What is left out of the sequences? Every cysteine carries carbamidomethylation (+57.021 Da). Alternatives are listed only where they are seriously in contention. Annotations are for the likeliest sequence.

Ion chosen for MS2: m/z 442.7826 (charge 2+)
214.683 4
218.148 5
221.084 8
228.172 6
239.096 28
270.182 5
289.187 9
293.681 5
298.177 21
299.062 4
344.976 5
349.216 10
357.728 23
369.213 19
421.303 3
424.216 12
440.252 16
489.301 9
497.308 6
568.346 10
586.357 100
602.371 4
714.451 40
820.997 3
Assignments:
218.148: y2
289.187: y3
489.301: y4
586.357: y5
293.681: y5^2+
714.451: y6
357.728: y6^2+
349.216: y6-NH3^2+
228.172: internal VK
270.182: internal PK[Lactyl]-CO
298.177: internal PK[Lactyl]
369.213: internal PK[Lactyl]A
440.252: internal PK[Lactyl]AA
497.308: internal KPK[Lactyl]A
Candidate: AVKPK[Lactyl]AAK, 75% or none of these, 25%
Neutral mass: 883.551 Da

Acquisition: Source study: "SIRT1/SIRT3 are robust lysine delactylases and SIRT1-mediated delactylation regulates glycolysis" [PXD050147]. The material is from Homo sapiens. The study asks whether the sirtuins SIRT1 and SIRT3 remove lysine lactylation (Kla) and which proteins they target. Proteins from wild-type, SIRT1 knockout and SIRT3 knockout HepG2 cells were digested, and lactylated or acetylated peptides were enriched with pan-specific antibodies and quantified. Sample details: strain: HepG2; material: cells; health: hepatoblastoma; genotype: wild type; extract: lysine lactylation peptide enrichment (pan anti-Kla). The proteins were cleaved with trypsin. Instrument = Q Exactive HF; fragmentation = HCD.